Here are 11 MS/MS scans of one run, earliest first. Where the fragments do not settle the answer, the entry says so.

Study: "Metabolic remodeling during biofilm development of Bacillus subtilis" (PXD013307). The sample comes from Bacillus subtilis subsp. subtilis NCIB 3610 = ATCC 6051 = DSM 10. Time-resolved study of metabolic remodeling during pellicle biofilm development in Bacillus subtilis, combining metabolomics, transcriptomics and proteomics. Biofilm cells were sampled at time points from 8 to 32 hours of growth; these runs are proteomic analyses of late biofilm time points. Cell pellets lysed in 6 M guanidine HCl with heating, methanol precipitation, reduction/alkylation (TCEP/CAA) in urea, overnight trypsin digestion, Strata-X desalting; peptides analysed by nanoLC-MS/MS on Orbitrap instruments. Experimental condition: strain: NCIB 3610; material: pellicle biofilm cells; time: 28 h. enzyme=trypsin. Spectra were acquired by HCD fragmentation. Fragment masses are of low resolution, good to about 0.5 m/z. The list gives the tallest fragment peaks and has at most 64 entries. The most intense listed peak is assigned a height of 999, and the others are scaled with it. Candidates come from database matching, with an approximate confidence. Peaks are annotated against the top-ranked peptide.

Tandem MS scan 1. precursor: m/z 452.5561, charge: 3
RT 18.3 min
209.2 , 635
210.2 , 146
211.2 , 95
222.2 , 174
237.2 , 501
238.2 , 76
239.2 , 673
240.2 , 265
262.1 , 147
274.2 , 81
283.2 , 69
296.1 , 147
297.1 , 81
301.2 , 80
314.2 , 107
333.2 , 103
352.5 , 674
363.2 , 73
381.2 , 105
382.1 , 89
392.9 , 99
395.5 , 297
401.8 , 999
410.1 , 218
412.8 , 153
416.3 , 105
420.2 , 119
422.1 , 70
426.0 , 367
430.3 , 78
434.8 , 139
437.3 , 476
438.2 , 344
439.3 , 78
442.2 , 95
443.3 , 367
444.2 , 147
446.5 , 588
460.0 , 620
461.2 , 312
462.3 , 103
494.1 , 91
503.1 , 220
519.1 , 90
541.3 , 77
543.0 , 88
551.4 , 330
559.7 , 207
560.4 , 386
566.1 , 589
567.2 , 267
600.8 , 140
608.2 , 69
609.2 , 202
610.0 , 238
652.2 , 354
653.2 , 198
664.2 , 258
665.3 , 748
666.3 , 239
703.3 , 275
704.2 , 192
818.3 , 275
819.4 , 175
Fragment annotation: y2 at 274.2, y3 at 437.3, y4 at 566.1, y5 at 703.3, y5^2 at 352.5, y6 at 818.3, y8^2 at 503.1, y9^2 at 559.7, y10^2 at 609.2, b2 at 237.2, b6 at 652.2, b7^2 at 395.5, b8^2 at 460.0, b9^2 at 541.3, b3-H2O at 333.2, a2 at 209.2, y6^2 or a4 at 410.1, b4-H2O or y3-NH3 at 420.2, parent-H2O^3 at 446.5, y4 isotope at 567.2, b6 isotope at 653.2, y6 isotope at 819.4
Hits:
1) HVNSVDHEYVR selected as M+1 [99%]

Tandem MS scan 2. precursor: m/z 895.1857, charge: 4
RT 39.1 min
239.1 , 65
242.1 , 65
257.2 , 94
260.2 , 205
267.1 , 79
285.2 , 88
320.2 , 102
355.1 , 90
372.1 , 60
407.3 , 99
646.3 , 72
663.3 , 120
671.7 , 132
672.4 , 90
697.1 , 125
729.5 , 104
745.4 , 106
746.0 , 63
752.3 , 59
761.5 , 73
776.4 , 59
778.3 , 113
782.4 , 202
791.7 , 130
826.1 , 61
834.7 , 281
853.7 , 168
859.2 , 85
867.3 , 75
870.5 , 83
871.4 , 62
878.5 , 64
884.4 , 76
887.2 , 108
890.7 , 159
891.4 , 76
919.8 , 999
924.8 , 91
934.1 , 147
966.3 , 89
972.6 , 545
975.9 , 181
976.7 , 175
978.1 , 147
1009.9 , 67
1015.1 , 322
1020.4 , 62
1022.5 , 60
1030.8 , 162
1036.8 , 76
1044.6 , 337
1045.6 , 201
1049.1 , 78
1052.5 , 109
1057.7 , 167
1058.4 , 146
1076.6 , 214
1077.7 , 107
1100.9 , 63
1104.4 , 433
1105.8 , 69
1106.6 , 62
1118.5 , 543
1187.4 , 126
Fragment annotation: y2 at 260.2, y3 at 407.3, y5 at 663.3, y6 at 778.3, y7 at 891.4, y9 at 1076.6, y12^2 at 745.4, y14^2 at 870.5, y19^3 at 752.3, b3 at 320.2, b7 at 867.3, b16^2 at 919.8, b17^2 at 975.9, b18^2 at 1044.6, b18^3 at 697.1, b19^2 at 1118.5, b20^3 at 791.7, b21^3 at 834.7, b24^3 at 934.1, b25^3 at 972.6, b26^3 at 1015.1, b27^3 at 1057.7, y2-H2O at 242.1, y6-NH3 at 761.5, b22^3 or b15-NH3^2 at 853.7, parent-H2O^4 at 890.7, y9 isotope at 1077.7
Hits:
1) TAFVYREPTEEDRAGDLHFHEGQIDQQFLK selected as M+1 [99%]

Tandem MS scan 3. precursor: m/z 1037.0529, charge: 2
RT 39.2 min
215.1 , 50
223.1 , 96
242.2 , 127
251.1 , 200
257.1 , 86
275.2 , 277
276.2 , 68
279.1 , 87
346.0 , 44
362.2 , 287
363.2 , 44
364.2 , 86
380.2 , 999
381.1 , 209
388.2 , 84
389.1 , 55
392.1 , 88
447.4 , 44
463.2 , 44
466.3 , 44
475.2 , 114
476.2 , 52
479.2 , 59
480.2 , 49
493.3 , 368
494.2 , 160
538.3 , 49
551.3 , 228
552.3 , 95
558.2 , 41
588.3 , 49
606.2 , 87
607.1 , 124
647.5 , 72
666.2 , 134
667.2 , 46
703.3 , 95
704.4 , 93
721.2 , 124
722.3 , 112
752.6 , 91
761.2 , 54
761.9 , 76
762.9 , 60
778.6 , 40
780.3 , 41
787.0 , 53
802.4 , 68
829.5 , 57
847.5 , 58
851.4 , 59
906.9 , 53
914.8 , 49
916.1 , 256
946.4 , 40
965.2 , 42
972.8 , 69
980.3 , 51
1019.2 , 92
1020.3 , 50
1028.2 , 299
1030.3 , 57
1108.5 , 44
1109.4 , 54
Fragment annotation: y2 at 275.2, y3 at 388.2, y4 at 551.3, y9 at 1108.5, b3 at 380.2, b4 at 493.3, b6 at 721.2, y2-H2O at 257.1, b3-H2O at 362.2, b4-H2O at 475.2, b5-H2O at 588.3, b6-H2O at 703.3, b8-H2O at 946.4, a2 at 215.1, b3-H2O isotope at 363.2, b3 isotope at 381.1, b4 isotope at 494.2, y4 isotope at 552.3
Hits:
1) ELHLLDKDEEAIDYLKK selected as M+1 [99%]

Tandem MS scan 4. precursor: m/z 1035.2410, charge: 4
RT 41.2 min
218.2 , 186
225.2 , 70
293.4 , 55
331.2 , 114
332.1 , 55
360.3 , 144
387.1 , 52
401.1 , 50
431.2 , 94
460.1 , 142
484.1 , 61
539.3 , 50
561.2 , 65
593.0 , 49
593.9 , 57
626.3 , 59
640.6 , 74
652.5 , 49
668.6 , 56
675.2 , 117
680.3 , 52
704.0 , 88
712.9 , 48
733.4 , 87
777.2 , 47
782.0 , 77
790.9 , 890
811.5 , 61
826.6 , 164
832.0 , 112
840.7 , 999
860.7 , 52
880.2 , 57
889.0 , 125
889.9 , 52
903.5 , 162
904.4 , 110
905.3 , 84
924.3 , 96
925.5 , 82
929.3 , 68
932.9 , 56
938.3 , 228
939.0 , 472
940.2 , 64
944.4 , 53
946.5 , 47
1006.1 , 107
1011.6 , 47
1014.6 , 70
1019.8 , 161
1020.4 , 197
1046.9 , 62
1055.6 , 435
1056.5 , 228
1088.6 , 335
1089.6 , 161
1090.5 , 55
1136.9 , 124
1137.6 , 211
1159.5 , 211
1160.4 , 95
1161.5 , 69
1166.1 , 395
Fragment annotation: y2 at 218.2, y3 at 331.2, y5 at 561.2, y6 at 675.2, y8 at 903.5, y10 at 1088.6, y11 at 1159.5, b5 at 539.3, b14^2 at 733.4, b15^2 at 790.9, b16^2 at 840.7, b17^2 at 889.0, b19^2 at 1020.4, b20^2 at 1055.6, b21^2 at 1136.9, y8 isotope at 904.4, y10 isotope at 1089.6, y11 isotope at 1160.4
Hits:
1) RSHTGWTTGGHTGEDVPVYAYGPSSETFAGQIDNTEIAK selected as M+1 [99%]

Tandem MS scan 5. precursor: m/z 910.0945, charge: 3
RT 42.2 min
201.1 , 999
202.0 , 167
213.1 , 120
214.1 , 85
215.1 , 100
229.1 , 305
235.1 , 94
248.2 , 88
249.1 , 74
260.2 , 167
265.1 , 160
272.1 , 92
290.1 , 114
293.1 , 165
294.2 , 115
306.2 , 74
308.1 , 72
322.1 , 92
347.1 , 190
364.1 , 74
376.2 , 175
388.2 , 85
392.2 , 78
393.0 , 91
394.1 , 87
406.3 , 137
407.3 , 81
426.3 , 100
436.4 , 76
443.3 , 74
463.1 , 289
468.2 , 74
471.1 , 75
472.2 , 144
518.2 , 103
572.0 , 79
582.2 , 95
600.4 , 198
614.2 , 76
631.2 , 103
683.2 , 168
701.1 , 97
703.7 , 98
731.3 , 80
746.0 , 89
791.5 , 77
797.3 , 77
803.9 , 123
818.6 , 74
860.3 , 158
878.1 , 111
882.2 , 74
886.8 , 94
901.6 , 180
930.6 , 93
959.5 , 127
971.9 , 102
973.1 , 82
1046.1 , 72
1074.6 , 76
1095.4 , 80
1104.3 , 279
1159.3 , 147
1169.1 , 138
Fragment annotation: y2 at 248.2, y4 at 406.3, y5 at 463.1, y6 at 600.4, y7 at 731.3, y8 at 860.3, y9 at 959.5, y15^2 at 818.6, y18^2 at 971.9, y20^2 at 1104.3, b2 at 229.1, b3 at 392.2, b12^2 at 703.7, y4-H2O at 388.2, b9-H2O at 1074.6, a2 at 201.1, a3 at 364.1
Hits:
1) DIYETYGIHPESISYVEMHGTGTK selected as M+1 [99%]

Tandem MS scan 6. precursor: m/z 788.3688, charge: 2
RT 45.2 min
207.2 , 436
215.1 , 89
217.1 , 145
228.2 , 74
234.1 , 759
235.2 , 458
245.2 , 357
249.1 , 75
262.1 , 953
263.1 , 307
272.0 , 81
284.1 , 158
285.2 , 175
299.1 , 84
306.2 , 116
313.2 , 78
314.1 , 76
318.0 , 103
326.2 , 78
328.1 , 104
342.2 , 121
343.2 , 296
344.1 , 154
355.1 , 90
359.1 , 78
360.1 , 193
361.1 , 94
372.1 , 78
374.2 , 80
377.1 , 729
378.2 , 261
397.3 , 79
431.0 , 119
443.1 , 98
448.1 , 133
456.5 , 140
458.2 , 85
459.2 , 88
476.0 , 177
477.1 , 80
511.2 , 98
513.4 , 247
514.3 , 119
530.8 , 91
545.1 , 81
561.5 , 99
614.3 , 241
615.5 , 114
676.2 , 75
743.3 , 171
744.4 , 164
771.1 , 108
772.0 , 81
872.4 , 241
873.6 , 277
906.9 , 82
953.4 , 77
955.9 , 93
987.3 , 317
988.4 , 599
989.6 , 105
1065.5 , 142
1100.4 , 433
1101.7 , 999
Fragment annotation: none
Hits: unassigned

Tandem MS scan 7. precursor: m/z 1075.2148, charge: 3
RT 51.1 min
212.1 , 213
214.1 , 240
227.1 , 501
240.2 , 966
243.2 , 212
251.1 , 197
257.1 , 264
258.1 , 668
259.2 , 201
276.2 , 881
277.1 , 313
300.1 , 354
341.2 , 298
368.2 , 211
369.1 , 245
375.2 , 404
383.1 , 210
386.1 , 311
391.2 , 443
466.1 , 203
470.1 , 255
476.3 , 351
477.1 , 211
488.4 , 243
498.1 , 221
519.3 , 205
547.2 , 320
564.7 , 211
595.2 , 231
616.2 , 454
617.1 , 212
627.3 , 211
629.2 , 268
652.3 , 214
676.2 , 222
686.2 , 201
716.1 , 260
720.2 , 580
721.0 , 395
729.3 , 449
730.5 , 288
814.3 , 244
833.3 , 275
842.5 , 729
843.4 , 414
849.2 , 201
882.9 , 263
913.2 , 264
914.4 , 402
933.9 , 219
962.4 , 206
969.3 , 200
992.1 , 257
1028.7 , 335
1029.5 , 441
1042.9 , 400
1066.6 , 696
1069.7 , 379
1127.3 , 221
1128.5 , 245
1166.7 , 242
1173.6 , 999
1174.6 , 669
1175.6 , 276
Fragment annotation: y2 at 276.2, y3 at 375.2, y4 at 476.3, y5 at 547.2, y6 at 676.2, y11 at 1173.6, y15^2 at 833.3, y18^2 at 933.9, b4 at 488.4, b5 at 616.2, b6 at 729.3, b7 at 842.5, b9 at 1028.7, b5 isotope at 617.1, b7 isotope at 843.4, y11 isotope at 1174.6
Hits:
1) RIFAQLIADVDDGSGSFEKPDSVVEATVEK selected as M+1 [95%]

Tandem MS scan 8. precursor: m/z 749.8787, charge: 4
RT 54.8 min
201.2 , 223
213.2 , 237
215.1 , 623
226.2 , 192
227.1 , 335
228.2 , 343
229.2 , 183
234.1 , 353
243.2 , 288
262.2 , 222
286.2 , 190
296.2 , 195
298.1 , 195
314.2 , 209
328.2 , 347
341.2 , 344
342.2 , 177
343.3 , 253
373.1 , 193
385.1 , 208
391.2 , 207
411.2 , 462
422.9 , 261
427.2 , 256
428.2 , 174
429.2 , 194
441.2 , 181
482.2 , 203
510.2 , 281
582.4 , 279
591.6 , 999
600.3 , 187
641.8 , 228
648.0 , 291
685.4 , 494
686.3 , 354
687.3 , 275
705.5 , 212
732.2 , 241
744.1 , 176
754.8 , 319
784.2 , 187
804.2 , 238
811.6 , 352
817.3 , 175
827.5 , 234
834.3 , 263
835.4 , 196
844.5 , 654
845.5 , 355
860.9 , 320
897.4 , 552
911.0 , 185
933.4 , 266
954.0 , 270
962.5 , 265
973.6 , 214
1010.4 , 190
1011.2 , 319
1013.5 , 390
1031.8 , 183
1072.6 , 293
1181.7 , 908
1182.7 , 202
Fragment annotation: y7 at 844.5, y7^2 at 422.9, y8 at 973.6, y9 at 1072.6, y14^2 at 784.2, b5^2 at 296.2, b7 at 834.3, b8 at 933.4, b17^2 at 962.5, y2-NH3 at 286.2, b7-NH3 at 817.3, y15^2 or y7-NH3 at 827.5, y7 isotope at 845.5
Hits:
1) KEFGEDQVFDFSLGNPIVEPPEAFKR selected as M+1 [90%]

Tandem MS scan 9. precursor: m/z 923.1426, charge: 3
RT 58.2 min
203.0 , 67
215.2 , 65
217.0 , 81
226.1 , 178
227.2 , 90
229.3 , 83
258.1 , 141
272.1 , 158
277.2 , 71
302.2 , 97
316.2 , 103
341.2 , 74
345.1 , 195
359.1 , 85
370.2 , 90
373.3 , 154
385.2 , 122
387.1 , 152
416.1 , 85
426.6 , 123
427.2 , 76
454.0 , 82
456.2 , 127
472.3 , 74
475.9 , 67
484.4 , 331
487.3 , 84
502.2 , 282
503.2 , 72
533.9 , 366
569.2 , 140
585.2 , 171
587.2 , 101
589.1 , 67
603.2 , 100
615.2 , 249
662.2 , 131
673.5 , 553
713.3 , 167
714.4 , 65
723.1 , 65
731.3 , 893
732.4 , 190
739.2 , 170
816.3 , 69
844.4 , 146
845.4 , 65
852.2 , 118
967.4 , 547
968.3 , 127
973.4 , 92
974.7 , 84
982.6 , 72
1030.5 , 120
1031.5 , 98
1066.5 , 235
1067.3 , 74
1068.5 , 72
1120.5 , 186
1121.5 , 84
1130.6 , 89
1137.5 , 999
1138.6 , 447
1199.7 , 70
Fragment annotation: y2 at 345.1, y3 at 416.1, y4 at 487.3, y6 at 731.3, y7 at 844.4, y8 at 973.4, y9 at 1120.5, y12^2 at 673.5, y13^2 at 723.1, b7 at 739.2, b7^2 at 370.2, b8 at 852.2, b8^2 at 426.6, b9 at 967.4, b9^2 at 484.4, b10 at 1066.5, b10^2 at 533.9, b11 at 1137.5, b11^2 at 569.2, b12^2 at 662.2, y6-H2O at 713.3, y6-H2O isotope at 714.4, y6 isotope at 732.4, y7 isotope at 845.4, b9 isotope at 968.3, y9 isotope at 1121.5, b11 isotope at 1138.6
Hits:
1) HGVDTNDIDVAWVPGAFEIPFAAK(+70.04)K [45%]
2) HGVDTNDIDVAWVPGAFEIPFAAKK(+70.04) [45%]

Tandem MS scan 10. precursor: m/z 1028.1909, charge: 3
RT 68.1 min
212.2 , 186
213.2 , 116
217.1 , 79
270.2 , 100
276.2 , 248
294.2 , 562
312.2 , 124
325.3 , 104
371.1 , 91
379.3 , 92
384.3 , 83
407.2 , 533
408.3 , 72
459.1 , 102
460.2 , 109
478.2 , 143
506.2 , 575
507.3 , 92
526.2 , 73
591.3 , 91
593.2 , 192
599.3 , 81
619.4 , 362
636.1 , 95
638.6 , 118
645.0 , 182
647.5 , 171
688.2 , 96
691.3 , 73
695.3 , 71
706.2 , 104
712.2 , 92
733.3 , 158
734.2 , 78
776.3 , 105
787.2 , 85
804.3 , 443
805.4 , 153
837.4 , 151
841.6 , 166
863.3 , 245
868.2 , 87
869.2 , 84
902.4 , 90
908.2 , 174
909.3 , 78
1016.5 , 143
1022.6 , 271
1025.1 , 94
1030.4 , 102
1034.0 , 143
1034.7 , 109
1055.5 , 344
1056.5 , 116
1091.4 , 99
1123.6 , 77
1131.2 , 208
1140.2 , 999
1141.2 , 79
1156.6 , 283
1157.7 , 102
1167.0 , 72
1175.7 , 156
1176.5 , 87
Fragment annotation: y5 at 593.2, y6 at 706.2, y7 at 837.4, y9 at 1055.5, y10 at 1156.6, y11^2 at 647.5, y15^2 at 841.6, y19^2 at 1034.0, y20^2 at 1091.4, y21^2 at 1140.2, y22^2 at 1175.7, b3 at 294.2, b4 at 407.2, b6 at 619.4, b7 at 733.3, b8 at 804.3, b10 at 1016.5, b13^2 at 645.0, b22^2 at 1123.6, y19-H2O^2 at 1025.1, y21-H2O^2 at 1131.2, b3-H2O at 276.2, a5 at 478.2, a6 at 591.3, y4 or b5 at 506.2, b4 isotope at 408.3, b7 isotope at 734.2, b8 isotope at 805.4, y10 isotope at 1157.7
Hits:
1) HGVIVINAPN(+0.98)GNTISTAEHTFAMISSLMR [98%]

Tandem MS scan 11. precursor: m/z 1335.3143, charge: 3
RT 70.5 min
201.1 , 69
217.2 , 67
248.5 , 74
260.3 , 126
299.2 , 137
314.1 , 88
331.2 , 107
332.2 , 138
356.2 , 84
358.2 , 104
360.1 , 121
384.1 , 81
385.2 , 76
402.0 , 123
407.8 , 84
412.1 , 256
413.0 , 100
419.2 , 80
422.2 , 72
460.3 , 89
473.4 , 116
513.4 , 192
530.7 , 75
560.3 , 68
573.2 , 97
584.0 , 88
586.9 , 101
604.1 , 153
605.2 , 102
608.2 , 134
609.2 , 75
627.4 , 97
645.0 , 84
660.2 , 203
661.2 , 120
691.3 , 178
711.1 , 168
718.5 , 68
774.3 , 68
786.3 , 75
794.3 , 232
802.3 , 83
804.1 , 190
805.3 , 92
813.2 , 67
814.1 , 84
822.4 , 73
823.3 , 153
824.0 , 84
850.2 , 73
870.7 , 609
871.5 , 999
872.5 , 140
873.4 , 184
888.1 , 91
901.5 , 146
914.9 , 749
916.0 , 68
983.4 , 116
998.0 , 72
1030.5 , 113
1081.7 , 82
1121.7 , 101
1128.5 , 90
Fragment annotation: y2 at 260.3, y3 at 331.2, y4 at 460.3, y5 at 573.2, y6 at 660.2, y9 at 901.5, y10 at 1030.5, y16^2 at 822.4, y17^2 at 870.7, y18^2 at 914.9, y11-NH3 at 1128.5, b4-H2O at 412.1, b9-H2O at 983.4, b4-H2O isotope at 413.0
Hits:
1) NDSITIDEIEELSPDFLMISPGPC(+57.02)SPDEAGISLEAIK selected as M+1 [90%]